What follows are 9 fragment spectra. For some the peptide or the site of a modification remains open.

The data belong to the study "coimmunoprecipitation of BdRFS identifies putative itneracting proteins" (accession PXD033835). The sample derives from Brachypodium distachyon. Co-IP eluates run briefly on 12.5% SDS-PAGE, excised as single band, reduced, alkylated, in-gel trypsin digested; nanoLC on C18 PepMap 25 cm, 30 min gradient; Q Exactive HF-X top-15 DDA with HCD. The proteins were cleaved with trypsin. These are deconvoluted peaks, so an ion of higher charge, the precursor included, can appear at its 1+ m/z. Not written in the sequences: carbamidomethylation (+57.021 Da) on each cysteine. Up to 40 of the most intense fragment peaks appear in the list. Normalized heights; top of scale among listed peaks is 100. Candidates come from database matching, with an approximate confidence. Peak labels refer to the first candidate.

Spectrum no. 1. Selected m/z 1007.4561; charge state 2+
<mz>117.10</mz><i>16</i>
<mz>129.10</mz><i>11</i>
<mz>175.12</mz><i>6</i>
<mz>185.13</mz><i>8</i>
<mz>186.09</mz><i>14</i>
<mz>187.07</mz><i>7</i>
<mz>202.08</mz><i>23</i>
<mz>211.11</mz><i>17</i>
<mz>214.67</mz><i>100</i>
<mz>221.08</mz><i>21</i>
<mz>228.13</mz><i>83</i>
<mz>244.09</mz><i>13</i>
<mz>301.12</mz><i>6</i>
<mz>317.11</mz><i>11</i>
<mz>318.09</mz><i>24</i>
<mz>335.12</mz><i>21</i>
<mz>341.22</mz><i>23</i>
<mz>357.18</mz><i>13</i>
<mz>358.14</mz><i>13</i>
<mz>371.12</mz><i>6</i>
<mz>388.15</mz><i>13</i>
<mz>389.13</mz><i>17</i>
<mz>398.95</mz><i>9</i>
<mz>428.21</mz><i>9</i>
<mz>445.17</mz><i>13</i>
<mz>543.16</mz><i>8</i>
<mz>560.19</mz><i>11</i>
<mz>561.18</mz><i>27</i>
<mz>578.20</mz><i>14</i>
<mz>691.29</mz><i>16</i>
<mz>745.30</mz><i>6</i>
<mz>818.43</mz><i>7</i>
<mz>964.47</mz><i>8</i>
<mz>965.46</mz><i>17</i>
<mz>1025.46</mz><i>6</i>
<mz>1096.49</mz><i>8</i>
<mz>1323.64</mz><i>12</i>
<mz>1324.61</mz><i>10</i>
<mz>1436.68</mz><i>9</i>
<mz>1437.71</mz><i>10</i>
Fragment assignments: 185.13 LA internal, 186.09 AN internal, 187.07 AD internal, 202.08 NS internal, 211.11 b2-NH3, 221.08 y2, 228.13 b2, 244.09 GDA internal, 301.12 DAN internal, 317.11 y3-H2O, 318.09 y3-NH3, 335.12 y3, 341.22 b3, 357.18 ALGD internal, 358.14 GDAN internal, 388.15 y4-H2O, 389.13 y4-NH3, 428.21 QLAD internal, 560.19 y6-H2O, 561.18 y6-NH3, 578.20 y6, 691.29 y7, 745.30 y8-NH3, 818.43 b7, 965.46 b8, 1323.64 b12
Proposed sequence: VQLADKYM[Oxidation]SEAALGDANSD
Reliability: 90%
Mass error: -1.0 ppm | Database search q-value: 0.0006

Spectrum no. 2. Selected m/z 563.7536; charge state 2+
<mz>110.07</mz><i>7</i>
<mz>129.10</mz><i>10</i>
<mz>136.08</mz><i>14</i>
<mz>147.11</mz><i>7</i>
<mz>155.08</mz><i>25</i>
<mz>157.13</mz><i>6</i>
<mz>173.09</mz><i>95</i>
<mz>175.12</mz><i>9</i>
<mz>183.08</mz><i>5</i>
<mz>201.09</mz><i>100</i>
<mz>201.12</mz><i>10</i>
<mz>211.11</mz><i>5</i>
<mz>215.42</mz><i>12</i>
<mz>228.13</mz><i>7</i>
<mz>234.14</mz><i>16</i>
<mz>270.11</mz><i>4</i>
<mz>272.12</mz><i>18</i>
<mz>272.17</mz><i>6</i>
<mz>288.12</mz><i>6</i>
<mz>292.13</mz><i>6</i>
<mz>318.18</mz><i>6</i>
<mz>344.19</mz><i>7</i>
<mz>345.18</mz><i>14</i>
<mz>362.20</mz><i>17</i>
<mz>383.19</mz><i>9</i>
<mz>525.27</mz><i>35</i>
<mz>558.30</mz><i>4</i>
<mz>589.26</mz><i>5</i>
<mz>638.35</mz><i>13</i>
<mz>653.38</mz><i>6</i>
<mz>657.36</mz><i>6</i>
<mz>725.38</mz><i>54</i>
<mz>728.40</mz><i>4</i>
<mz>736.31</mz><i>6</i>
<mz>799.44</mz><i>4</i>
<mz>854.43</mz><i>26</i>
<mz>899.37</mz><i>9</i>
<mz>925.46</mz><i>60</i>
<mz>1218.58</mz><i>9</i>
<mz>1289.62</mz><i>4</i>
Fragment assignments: 136.08 immonium Y, 175.12 y1, 211.11 b2-NH3, 228.13 b2, 589.26 y5-H2O, 736.31 b6, 899.37 y7
Proposed sequence: LNYETS[Formyl]ESR
Reliability: 15%
Other contenders: LNYETSES[Formyl]R, probability 15%; LNYET[Formyl]SESR, probability 10%; other, probability 60%

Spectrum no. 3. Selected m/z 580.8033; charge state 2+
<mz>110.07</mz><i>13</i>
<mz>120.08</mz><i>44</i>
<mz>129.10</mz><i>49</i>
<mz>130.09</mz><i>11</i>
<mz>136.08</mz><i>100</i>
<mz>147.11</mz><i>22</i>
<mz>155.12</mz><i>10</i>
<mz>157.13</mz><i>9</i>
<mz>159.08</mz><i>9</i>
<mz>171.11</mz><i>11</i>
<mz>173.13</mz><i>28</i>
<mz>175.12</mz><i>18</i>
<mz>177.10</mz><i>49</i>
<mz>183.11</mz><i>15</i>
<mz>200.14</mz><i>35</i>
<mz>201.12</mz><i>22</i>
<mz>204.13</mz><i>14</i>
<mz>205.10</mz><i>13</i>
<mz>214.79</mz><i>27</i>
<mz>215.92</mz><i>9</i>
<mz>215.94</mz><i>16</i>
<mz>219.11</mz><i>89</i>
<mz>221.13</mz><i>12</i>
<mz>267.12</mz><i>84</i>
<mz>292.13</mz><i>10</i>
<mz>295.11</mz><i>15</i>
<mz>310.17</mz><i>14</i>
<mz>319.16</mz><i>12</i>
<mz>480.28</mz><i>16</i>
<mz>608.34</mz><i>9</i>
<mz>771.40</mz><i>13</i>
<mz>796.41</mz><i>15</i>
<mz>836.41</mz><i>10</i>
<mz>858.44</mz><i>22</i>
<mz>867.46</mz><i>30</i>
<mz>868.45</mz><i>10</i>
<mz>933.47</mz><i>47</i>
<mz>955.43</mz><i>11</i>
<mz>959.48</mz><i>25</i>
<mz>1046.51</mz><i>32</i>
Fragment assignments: 129.10 y1-H2O, 130.09 y1-NH3, 136.08 immonium Y, 147.11 y1, 173.13 a2, 183.11 b2-H2O, 201.12 b2, 310.17 y2, 480.28 y4, 608.34 y5, 771.40 y6, 858.44 y7, 959.48 y8, 1046.51 y9
Proposed sequence: ISTSYQGIYK isolated at M+1
Reliability: 99%
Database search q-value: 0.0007

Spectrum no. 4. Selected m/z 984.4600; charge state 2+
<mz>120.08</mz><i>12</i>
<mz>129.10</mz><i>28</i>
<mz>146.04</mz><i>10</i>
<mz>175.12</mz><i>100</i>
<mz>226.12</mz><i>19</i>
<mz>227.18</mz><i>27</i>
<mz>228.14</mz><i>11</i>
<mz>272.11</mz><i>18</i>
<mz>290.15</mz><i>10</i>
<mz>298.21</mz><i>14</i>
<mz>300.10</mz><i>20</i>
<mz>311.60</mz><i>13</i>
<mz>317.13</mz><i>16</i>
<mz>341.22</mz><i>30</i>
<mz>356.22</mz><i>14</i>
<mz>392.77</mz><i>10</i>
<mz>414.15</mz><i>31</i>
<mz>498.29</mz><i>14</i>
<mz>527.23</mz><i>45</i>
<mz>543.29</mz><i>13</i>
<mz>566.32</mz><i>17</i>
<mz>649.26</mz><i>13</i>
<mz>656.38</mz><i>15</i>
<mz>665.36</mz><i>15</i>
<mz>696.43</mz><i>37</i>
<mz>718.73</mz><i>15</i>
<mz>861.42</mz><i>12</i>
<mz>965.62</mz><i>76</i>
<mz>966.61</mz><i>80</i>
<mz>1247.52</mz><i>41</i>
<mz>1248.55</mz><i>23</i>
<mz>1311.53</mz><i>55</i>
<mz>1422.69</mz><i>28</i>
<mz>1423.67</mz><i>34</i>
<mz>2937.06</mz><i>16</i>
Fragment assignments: 175.12 y1, 227.18 b2, 298.21 b3, 317.13 AMN internal, 543.29 b5, 649.26 y5, 656.38 b6, 1311.53 y10
Proposed sequence: LIAMNIPWDYTPDDM[Oxidation]R isolated at M+1
Reliability: 75%
Other contenders: other, probability 25%

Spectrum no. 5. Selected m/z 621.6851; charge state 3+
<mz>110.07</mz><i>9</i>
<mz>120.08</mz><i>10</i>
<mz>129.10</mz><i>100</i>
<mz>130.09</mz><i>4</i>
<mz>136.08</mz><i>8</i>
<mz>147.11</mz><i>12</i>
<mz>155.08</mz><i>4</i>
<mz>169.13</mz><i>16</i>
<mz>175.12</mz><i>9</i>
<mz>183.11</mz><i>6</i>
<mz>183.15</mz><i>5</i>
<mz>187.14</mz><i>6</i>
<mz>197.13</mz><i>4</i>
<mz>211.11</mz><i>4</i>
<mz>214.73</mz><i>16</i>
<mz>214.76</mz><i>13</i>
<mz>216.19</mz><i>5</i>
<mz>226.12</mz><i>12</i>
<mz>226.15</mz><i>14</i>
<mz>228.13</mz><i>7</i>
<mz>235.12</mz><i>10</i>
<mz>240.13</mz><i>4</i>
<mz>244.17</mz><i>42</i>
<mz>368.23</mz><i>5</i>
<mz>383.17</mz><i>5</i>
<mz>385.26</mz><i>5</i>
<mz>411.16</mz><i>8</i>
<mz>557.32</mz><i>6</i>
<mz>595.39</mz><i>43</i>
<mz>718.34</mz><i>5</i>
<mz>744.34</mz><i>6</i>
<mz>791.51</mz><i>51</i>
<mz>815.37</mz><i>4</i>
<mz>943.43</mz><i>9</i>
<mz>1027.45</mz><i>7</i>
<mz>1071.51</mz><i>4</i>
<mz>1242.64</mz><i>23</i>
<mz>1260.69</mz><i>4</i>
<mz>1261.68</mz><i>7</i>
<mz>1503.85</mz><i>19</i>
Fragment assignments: 110.07 immonium H, 175.12 y1, 368.23 y3-NH3, 383.17 a4, 385.26 y3, 411.16 b4, 595.39 y5, 744.34 b7, 791.51 y7, 815.37 b8, 943.43 b9
Proposed sequence: GSEHPHVAQKPVPLPIR isolated at M+1
Reliability: 99%
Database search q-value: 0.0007

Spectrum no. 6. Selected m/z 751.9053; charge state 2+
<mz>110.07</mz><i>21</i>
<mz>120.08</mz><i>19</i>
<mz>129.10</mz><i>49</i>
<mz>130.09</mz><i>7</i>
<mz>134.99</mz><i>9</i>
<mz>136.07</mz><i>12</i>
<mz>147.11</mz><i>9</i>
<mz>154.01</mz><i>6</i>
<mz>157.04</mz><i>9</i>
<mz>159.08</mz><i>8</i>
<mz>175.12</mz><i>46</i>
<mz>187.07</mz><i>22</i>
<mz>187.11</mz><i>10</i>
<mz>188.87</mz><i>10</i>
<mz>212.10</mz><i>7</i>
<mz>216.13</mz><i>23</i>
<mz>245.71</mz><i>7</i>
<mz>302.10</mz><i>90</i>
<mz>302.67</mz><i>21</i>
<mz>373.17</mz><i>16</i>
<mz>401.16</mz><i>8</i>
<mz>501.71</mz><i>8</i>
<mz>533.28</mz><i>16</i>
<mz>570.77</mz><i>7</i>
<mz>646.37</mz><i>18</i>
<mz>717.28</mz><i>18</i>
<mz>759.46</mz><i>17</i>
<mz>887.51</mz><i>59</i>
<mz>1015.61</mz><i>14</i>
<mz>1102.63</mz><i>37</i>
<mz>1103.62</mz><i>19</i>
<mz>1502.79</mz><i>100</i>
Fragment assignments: 159.08 a2, 175.12 y1, 187.07 b2, 187.11 VS internal, 216.13 SK internal, 302.10 b3, 373.17 a4, 401.16 b4, 533.28 y4, 646.37 y5, 759.46 y6, 887.51 y7, 1015.61 y8, 1102.63 y9, 1502.79 parent
Proposed sequence: DADVSKQILQMVR
Reliability: 99%
Mass error: +2.5 ppm | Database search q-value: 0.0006

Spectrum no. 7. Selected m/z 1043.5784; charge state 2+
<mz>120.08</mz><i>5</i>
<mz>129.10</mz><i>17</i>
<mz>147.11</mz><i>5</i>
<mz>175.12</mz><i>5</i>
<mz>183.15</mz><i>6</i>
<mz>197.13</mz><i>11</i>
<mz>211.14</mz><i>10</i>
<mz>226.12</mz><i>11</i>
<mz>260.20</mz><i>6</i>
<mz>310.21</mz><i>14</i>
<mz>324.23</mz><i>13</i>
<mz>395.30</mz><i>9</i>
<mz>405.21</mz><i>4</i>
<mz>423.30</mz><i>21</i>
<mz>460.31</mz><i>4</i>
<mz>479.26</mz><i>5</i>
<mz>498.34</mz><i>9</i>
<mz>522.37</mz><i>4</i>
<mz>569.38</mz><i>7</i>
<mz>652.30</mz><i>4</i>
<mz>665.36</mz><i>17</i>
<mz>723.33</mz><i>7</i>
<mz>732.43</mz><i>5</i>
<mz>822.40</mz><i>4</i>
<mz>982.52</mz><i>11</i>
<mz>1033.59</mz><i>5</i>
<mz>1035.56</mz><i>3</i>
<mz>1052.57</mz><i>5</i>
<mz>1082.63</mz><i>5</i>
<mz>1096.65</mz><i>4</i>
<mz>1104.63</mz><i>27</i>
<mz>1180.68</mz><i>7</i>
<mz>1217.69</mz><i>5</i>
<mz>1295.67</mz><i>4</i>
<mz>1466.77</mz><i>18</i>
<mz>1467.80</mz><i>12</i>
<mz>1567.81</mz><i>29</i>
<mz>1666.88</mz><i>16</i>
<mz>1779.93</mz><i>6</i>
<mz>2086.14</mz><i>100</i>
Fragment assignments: 120.08 immonium F, 129.10 y1-H2O, 147.11 y1, 260.20 y2, 405.21 b3, 460.31 y4, 982.52 b8, 1104.63 y10, 1467.80 y13, 2086.14 parent
Proposed sequence: KFETLSYLPPLSVESLLK + a sodium ion in place of a proton (+21.982 Da) (site open)
Reliability: 40%
Other contenders: other, probability 60%

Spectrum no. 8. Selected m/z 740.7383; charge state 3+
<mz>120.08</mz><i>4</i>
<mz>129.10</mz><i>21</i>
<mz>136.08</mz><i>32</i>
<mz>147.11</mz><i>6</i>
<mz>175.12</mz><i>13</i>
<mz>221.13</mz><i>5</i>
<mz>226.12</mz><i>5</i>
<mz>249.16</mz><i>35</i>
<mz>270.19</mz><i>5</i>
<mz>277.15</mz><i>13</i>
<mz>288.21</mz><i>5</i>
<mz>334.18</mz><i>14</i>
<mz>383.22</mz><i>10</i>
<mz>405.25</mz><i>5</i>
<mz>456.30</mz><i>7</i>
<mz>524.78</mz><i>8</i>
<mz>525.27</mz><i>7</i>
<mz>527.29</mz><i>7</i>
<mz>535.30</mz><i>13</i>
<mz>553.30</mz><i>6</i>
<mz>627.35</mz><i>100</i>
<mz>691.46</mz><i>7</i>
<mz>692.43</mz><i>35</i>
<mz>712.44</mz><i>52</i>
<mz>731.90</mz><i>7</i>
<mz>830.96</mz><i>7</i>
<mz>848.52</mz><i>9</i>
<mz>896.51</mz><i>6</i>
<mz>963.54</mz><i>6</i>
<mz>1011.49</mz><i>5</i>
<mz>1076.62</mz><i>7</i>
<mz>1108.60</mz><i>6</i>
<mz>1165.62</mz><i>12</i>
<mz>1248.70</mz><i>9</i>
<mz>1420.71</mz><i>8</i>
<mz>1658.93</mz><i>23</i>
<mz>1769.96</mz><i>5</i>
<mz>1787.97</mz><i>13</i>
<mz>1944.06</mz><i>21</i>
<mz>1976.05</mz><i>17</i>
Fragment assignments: 129.10 y1-H2O, 136.08 immonium Y, 147.11 y1, 249.16 a2, 277.15 b2, 334.18 b3, 535.30 y5, 848.52 y8, 963.54 y9, 1076.62 y10, 1658.93 y16, 1769.96 y17-H2O, 1787.97 y17, 1944.06 y19
Proposed sequence: LYGVEPVESAVLN[Deamidated]GKKPGPHK
Reliability: 98%
Mass error: -0.9 ppm | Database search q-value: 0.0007

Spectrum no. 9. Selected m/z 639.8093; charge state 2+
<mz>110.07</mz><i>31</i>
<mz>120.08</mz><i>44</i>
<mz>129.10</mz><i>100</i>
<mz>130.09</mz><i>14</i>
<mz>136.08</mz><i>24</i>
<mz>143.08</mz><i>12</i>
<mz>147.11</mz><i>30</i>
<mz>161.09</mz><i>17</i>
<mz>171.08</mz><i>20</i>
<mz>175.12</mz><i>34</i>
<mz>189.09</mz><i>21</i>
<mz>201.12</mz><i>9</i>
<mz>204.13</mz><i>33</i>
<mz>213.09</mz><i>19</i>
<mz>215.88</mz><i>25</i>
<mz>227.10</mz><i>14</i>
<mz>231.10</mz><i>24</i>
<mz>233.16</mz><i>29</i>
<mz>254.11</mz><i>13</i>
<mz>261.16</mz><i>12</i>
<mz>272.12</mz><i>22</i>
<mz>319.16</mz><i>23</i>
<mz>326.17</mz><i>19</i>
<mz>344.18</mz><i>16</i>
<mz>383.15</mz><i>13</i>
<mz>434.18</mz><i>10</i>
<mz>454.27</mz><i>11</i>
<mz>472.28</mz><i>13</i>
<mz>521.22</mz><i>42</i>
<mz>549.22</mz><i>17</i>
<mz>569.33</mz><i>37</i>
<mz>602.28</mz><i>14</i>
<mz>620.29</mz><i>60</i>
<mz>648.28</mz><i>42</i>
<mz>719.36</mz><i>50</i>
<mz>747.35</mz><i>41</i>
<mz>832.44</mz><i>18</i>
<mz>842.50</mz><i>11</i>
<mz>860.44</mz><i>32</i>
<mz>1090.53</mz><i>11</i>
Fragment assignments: 129.10 y1-H2O, 130.09 y1-NH3, 147.11 y1, 161.09 a2, 171.08 b2-H2O, 189.09 b2, 204.13 y2, 272.12 b3-H2O, 319.16 y3, 326.17 TEL-H2O internal, 344.18 TEL internal, 434.18 y4, 549.22 y5, 648.28 y6, 747.35 y7, 860.44 y8, 1090.53 y10
Proposed sequence: TSTELVVS[Formyl]DDGK
Reliability: 65%
Other contenders: TST[Formyl]ELVVSDDGK, probability 5%; other, probability 30%